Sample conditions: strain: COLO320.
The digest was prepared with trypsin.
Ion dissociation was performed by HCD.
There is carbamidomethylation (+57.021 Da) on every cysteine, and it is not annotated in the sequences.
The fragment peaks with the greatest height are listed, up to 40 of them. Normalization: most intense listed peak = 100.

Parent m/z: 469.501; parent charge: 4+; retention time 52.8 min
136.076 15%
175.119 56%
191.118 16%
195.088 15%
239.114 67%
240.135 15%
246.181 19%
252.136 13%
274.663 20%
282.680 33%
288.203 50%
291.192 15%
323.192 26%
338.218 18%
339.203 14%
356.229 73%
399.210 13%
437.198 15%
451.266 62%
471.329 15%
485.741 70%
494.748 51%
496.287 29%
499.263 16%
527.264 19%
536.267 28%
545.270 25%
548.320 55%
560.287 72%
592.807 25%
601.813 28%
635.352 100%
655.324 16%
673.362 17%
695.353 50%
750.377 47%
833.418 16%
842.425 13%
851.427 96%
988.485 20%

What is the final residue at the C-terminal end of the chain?
Arginine, i.e. R.

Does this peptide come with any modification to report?
Yes, as follows: oxidation on M4.

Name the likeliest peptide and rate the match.
KQVM(ox)GLITHTDSPYIR, probability 99%

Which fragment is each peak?
136.076 Imm-Y; 175.119 y1; 239.114 TH internal; 240.135 b2-NH3; 252.136 b4++; 274.663 y4++; 288.203 y2; 338.218 b3-H2O; 339.203 b3-NH3; 356.229 b3; 451.266 y3; 485.741 y8-H2O++; 494.748 y8++; 496.287 b5-CH4SO; 536.267 y9-H2O++; 545.270 y9++; 548.320 y4; 560.287 b5; 592.807 y10-H2O++; 601.813 y10++; 635.352 y5; 750.377 y6; 833.418 y7-H2O; 842.425 b15-NH3++; 851.427 y7; 988.485 y8

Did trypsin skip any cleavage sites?
Yes, 1; the enzyme did not cut after K1.